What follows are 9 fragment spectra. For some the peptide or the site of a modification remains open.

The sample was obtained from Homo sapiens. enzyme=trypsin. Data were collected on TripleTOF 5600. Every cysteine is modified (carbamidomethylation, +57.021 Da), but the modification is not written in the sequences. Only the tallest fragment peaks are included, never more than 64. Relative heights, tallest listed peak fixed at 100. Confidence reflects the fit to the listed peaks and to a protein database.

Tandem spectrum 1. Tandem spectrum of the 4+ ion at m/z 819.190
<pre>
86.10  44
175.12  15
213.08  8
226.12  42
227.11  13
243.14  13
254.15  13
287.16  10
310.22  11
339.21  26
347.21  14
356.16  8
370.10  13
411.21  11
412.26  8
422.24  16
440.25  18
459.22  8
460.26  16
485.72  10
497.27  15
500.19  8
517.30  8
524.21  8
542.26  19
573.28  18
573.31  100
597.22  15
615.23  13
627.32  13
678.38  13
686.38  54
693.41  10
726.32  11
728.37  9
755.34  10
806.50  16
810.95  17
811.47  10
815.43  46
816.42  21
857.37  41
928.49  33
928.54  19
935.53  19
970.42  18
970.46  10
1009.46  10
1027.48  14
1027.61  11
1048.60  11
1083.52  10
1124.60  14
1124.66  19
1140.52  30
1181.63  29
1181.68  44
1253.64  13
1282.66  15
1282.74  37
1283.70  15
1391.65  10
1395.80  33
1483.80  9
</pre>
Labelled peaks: [(175.12, "y1 +R"), (347.21, "y3 +AT"), (573.31, "y5 +PE"), (287.16, "y5 2+"), (686.38, "y6 +L"), (815.43, "y7 +E"), (1124.66, "y10 +PVL"), (1181.63, "y11 +G"), (1282.74, "y12 +T"), (1395.80, "y13 +L"), (810.95, "y15 2+ +PQ"), (1027.48, "b10"), (1140.52, "b11 +L"), (1253.64, "b12 +L"), (459.22, "y4-NH3"), (1009.46, "b10-H2O"), (254.15, "internal GPV"), (310.22, "internal PVL"), (339.21, "internal LPQ"), (497.27, "internal PQLTG"), (615.23, "internal PEEGSD")]
Proposed sequence: VAPEEGSDLELLSSLLPQLTGPVLELPEATR
Confidence in the match: 0.90
Could also be: none close
Formula: C145H241N35O50 | Explained intensity: 43% | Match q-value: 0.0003

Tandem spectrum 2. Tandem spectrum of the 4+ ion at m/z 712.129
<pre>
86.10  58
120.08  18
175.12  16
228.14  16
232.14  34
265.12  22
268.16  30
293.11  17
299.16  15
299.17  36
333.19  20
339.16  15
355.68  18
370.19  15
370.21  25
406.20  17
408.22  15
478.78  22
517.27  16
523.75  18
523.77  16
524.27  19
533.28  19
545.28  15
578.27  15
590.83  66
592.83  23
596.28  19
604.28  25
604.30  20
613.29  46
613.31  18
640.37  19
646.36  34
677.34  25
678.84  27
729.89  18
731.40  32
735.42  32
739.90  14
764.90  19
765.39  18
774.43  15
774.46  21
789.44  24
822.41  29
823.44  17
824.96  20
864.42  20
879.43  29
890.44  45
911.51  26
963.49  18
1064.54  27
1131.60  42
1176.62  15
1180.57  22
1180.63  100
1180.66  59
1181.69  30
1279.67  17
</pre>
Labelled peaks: [(175.12, "y1 +R"), (333.19, "y3 +GT"), (1131.60, "y10"), (735.42, "y14 2+"), (533.28, "b5"), (646.36, "b6 +I"), (545.28, "b11 2+"), (1176.62, "b12 +S"), (592.83, "y11-H2O 2+"), (86.10, "immonium L/I"), (120.08, "immonium F")]
Proposed sequence: LPHANIPSATSSLSPGLAPFTLKPDGTR
Confidence in the match: 0.90
Could also be: none close
Formula: C127H205N35O39 | Explained intensity: 19% | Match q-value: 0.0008

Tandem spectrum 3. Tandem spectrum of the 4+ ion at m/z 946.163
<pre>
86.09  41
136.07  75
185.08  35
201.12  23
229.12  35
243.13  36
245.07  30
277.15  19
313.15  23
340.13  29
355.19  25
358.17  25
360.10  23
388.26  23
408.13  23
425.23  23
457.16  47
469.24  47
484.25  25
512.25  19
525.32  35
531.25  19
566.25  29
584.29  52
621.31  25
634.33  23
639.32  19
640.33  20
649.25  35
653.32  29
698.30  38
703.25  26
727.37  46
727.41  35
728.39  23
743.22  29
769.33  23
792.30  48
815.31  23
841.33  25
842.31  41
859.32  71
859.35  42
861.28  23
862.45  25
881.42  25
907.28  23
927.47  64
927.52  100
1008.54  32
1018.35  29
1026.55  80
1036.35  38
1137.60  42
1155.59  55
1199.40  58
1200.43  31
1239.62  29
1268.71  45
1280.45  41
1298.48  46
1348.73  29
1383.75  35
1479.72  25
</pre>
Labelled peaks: [(727.37, "y6"), (1026.55, "y9 +VTV"), (1155.59, "y10 +E"), (859.32, "b8"), (1200.43, "b11 +PDE"), (1008.54, "y9-H2O"), (743.22, "b7-NH3"), (313.15, "internal PNT"), (355.19, "internal TGVP"), (360.10, "internal DED"), (408.13, "internal DEY"), (86.09, "immonium L/I"), (136.07, "immonium Y")]
Proposed sequence: DCDPNTGVPDEDGYDDEYVLEDLEVTVSDHIQK
Confidence in the match: 0.90
Could also be: none close
Formula: C159H237N39O66S | Explained intensity: 25% | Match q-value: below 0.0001

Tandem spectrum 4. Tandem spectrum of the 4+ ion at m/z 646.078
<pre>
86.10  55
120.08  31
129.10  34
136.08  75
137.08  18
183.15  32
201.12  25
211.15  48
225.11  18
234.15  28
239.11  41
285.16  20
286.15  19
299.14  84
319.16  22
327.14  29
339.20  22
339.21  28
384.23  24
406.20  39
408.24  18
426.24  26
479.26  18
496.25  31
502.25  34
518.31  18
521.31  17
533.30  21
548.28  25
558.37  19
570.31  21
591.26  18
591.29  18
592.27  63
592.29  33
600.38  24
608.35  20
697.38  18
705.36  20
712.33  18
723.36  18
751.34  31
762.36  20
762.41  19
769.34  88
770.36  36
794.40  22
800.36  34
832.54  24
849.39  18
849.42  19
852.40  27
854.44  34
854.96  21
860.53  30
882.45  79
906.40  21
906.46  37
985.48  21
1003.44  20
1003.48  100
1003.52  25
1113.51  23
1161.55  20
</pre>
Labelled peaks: [(319.16, "y3 +DGK"), (592.27, "y5 +WS"), (705.36, "y6 +I"), (849.42, "y8 +SG"), (1003.48, "y10 +PG"), (502.25, "y10 2+"), (1161.55, "y12 +SA"), (239.11, "b2 +TH"), (496.25, "b5 +SGL"), (712.33, "b7 +TD"), (769.34, "b8 +G"), (882.45, "b9 +I"), (129.10, "y1-H2O"), (985.48, "y10-H2O"), (751.34, "b8-H2O"), (854.44, "a9"), (426.24, "internal PLQS"), (86.10, "immonium L/I")]
Proposed sequence: THSGLTDGIPLQSISAPGSGIWSDGK
Confidence in the match: 0.90
Could also be: none close
Formula: C112H177N31O39 | Explained intensity: 38% | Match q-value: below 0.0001

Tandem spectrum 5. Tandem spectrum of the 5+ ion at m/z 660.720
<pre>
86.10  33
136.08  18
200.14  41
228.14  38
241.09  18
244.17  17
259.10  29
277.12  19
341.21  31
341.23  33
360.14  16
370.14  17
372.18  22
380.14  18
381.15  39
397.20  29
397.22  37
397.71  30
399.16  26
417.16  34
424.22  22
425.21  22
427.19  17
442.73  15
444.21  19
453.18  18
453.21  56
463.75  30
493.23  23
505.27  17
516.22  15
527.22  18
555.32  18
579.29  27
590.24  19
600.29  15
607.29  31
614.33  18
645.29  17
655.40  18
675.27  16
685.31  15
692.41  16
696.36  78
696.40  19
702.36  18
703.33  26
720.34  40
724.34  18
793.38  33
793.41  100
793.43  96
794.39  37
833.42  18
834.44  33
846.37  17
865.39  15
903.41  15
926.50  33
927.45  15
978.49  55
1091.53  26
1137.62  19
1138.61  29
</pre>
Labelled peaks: [(244.17, "y2 +PK"), (696.36, "y6"), (793.41, "y7 +P"), (397.20, "y7 2+"), (978.49, "y10 +GGA"), (444.21, "b4"), (1091.53, "b9"), (703.33, "b6-NH3"), (372.18, "internal IEE"), (380.14, "internal TDY"), (417.16, "internal SAEE"), (493.23, "internal ITDY"), (505.27, "internal DYLI"), (86.10, "immonium L/I"), (136.08, "immonium Y")]
Proposed sequence: NITDYLIEEVSAEEEELLGSSGGAPPEEPPK
Confidence in the match: 0.60
Could also be: anything else (confidence 0.40)

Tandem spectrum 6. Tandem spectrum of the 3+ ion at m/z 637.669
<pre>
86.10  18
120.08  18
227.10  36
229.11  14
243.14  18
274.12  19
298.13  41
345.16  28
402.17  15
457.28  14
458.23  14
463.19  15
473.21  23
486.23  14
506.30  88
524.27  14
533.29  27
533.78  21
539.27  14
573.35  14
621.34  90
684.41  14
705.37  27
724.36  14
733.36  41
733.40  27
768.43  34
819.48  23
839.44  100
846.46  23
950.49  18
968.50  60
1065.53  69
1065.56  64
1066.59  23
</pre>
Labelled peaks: [(506.30, "y4"), (621.34, "y5 +D"), (839.44, "y7 +AF"), (968.50, "y8 +E"), (1065.53, "y9 +P"), (733.36, "b7"), (846.46, "b8 +L"), (950.49, "y8-H2O"), (524.27, "y9-H2O 2+"), (274.12, "internal CL"), (345.16, "internal ACL"), (463.19, "internal EAFD"), (86.10, "immonium L/I"), (120.08, "immonium F")]
Proposed sequence: LGACLAFLPEAFDFIAR
Confidence in the match: 0.90
Could also be: none close
Formula: C90H135N21O23S | Explained intensity: 55% | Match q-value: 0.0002

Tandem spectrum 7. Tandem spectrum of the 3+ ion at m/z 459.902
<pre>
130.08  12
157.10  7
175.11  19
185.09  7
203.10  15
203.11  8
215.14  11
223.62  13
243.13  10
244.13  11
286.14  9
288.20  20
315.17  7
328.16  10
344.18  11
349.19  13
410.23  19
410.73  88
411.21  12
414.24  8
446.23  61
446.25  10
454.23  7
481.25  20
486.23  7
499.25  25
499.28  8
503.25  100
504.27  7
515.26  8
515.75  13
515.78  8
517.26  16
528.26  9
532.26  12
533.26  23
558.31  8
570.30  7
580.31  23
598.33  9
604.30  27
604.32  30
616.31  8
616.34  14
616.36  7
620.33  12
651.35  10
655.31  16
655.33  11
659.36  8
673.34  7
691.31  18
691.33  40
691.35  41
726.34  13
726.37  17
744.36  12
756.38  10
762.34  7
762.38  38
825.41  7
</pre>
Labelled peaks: [(223.62, "y4 2+"), (503.25, "y5 +G"), (604.30, "y6 +T"), (691.33, "y7 +S"), (762.38, "y8 +A"), (203.10, "b2 +TT"), (446.23, "b5 +TAA"), (517.26, "b6 +A"), (616.34, "b7 +V"), (486.23, "y5-NH3"), (673.34, "y7-H2O"), (744.36, "y8-H2O"), (185.09, "b2-H2O"), (286.14, "b3-H2O"), (499.25, "b6-H2O"), (598.33, "b7-H2O"), (756.38, "b9-H2O"), (175.11, "a2"), (454.23, "parent-NH3 3+"), (244.13, "internal TAA"), (315.17, "internal TAAA")]
Proposed sequence: TTTAAAVASTGPSSR
Confidence in the match: 0.99
Could also be: none close
Formula: C55H96N18O23 | Explained intensity: 43% | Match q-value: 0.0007

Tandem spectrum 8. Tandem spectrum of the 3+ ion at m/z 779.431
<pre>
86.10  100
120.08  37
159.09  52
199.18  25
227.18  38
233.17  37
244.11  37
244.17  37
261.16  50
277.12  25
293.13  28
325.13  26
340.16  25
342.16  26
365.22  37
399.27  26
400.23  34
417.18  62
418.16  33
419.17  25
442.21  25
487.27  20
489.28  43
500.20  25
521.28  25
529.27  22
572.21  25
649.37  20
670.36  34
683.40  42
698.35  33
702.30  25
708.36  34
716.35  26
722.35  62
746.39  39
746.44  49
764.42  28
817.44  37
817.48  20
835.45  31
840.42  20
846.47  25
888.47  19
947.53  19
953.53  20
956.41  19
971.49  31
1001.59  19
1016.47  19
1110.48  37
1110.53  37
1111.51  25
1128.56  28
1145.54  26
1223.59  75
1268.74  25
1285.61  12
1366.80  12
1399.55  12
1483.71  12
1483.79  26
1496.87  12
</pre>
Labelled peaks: [(489.28, "y5"), (817.44, "y9"), (888.47, "y10 +A"), (1001.59, "y11 +L"), (1268.74, "y14 +PGL"), (683.40, "y15 2+ +P"), (670.36, "b7"), (971.49, "b10 +GLM"), (400.23, "y9-H2O 2+"), (86.10, "immonium L/I")]
Proposed sequence: ALLGSMPGLMPPGLLAAAVSGLGSR
Confidence in the match: 0.90
Could also be: none close
Formula: C103H178N28O29S2 | Explained intensity: 20% | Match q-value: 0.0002

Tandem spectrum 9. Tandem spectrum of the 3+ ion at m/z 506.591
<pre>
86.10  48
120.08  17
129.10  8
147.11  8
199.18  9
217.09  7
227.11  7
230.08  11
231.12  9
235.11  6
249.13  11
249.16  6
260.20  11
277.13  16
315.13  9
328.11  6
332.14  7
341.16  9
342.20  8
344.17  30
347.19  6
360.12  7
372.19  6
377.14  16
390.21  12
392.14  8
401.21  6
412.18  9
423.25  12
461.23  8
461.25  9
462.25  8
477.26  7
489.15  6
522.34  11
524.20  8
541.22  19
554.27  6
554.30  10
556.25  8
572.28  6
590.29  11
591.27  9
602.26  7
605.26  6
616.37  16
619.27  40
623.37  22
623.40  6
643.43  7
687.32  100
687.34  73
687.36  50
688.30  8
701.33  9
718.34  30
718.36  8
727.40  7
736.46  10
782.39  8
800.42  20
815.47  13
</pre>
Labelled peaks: [(147.11, "y1 +K"), (347.19, "y3 +AE"), (461.23, "y4 +N"), (231.12, "y4 2+"), (687.34, "y6 +PE"), (344.17, "y6 2+"), (800.42, "y7 +L"), (230.08, "b2 +ND"), (377.14, "b3 +F"), (619.27, "b5 +EI"), (718.34, "b6 +V"), (129.10, "y1-H2O"), (360.12, "b3-NH3"), (489.15, "b4-NH3"), (602.26, "b5-NH3"), (701.33, "b6-NH3"), (342.20, "internal EIV"), (412.18, "internal PENA"), (541.22, "internal PENAE"), (86.10, "immonium L/I"), (120.08, "immonium F")]
Proposed sequence: NDFEIVLPENAEK
Confidence in the match: 0.99
Could also be: none close
Formula: C67H104N16O24 | Explained intensity: 44% | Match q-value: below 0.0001